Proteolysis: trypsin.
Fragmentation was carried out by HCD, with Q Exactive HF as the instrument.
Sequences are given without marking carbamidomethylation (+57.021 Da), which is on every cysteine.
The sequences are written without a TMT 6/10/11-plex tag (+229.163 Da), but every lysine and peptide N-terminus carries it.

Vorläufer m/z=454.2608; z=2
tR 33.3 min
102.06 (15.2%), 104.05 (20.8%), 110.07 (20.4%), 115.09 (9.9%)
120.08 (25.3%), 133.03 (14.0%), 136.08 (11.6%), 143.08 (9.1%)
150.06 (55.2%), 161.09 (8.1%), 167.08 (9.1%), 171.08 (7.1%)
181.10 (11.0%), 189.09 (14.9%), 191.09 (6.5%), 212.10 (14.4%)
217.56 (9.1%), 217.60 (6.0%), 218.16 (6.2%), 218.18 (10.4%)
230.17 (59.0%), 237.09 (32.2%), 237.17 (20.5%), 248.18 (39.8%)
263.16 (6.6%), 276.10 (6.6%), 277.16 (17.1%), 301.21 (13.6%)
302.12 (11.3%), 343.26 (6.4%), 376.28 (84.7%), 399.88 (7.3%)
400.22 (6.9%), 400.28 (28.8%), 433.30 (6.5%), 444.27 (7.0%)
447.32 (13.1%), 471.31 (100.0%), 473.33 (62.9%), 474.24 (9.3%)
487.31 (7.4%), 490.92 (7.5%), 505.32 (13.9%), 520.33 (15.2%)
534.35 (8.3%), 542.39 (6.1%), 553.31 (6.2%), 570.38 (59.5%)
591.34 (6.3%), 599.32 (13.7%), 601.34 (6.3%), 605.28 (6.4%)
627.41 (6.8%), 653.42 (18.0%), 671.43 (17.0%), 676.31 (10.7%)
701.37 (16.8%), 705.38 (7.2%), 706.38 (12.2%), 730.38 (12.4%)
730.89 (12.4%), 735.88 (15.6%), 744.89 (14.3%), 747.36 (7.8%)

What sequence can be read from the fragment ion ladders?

The precursor appears at m/z 454.2608 with charge 2+; its neutral mass is 906.507 Da.

b series, N-terminal end first, starting from the mass of a proton (1.007):
b1 301.21: +300.20 = A with the terminal +229.16
b2 400.28: +99.07 = V
b3 471.31: +71.03 = A
b4 570.38: +99.07 = V
b5 671.43: +101.05 = T
How far from the last b ion to MH+ minus water? 218.07 = a gap that could be A + M(+15.99), or M + S

Reading, N- to C-terminus: AVAVT[gap 218.07] (unresolved stretches are given as masses).

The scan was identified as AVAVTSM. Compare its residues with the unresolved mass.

218.07 = SM (calculated 218.073)
The whole peptide comes to 906.505 Da, against 906.507 measured.

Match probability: 99%
Marked peaks:
104.05: M immonium
150.06: y1
230.17: intact tag
237.09: y2
301.21: b1
400.28: b2
471.31: b3
542.39: a4
570.38: b4
653.42: b5-H2O
671.43: b5